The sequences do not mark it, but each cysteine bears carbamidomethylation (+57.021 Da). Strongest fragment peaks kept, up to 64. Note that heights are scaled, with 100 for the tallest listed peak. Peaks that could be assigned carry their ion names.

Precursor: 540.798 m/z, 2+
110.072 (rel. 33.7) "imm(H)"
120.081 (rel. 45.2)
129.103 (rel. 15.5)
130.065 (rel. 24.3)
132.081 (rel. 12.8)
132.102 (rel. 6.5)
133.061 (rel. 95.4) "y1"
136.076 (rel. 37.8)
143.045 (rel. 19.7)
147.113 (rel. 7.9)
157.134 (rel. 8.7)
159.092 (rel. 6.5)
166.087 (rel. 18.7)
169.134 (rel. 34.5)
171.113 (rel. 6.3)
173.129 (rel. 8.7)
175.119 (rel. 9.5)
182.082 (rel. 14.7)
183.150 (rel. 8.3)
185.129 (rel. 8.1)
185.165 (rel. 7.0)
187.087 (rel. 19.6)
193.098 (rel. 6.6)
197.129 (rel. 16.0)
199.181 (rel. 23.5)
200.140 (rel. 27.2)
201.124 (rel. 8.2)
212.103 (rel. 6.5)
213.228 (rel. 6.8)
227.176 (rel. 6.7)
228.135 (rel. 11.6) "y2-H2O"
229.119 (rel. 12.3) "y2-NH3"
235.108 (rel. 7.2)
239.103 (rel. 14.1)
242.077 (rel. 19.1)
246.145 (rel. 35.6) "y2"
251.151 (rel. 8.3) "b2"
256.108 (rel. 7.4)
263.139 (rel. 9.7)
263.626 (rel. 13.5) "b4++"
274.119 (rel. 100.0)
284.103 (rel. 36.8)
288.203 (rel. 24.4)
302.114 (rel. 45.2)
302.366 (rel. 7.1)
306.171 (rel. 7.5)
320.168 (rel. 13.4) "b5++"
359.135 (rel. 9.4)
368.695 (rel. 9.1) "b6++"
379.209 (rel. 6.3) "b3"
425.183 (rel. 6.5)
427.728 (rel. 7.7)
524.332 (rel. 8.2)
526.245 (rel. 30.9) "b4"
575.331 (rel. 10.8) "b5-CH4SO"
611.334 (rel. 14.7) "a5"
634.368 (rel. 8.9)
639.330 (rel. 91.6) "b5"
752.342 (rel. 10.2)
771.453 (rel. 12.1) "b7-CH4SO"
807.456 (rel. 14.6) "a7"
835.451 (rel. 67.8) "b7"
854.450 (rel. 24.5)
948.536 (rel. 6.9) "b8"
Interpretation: HLQM(ox)LPVIN
Est. probability: 99%
Could also be: none in contention
Modified residues: oxidation on M4
Calculated monoisotopic mass: 1079.5798 Da
Intensity explained: 39%
Specificity: one end was not made by the enzyme

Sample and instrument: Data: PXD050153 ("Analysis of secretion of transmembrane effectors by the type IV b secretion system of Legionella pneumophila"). Species of origin: Legionella pneumophila. Protein digestion was performed with trypsin. Spectra were recorded on Q Exactive using HCD fragmentation.